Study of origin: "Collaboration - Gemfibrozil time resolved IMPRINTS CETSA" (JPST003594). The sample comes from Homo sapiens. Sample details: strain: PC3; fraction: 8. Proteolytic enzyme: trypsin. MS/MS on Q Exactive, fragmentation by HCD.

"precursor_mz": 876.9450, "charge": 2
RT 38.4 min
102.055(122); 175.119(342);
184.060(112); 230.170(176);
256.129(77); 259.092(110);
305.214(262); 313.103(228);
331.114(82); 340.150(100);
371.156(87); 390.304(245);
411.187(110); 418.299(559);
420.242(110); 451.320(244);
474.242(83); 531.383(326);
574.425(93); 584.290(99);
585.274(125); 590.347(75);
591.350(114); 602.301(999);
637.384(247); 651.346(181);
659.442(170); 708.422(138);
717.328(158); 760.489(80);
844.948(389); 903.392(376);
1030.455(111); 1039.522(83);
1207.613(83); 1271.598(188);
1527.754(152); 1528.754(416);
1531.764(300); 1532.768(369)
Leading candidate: [TMTpro]-LLQTM[Oxidation]EDQGNQR
How sure: 0.99
Modified residues: a TMTpro tag on the N-terminus and oxidation on M5 | Chemical formula: C65[13C]7H122N20[15N]2O26S | Theoretical neutral mass: 1751.8797 Da | Share of listed intensity explained: 50% | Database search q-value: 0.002 | Measured neutral mass: 1751.875 Da
Ions assigned:
ion	m/z
immonium E	102.055
y(1)	175.119
whole tag	305.214
a(1)	390.304
b(1)	418.299
y(4)	474.242
b(2)	531.383
y(5)-NH3	585.274
y(5)	602.301
b(3)	659.442
y(6)	717.328
b(4)	760.489
precursor-CH4SO++	844.948
y(9)-CH4SO	1030.455
y(11)-CH4SO	1271.598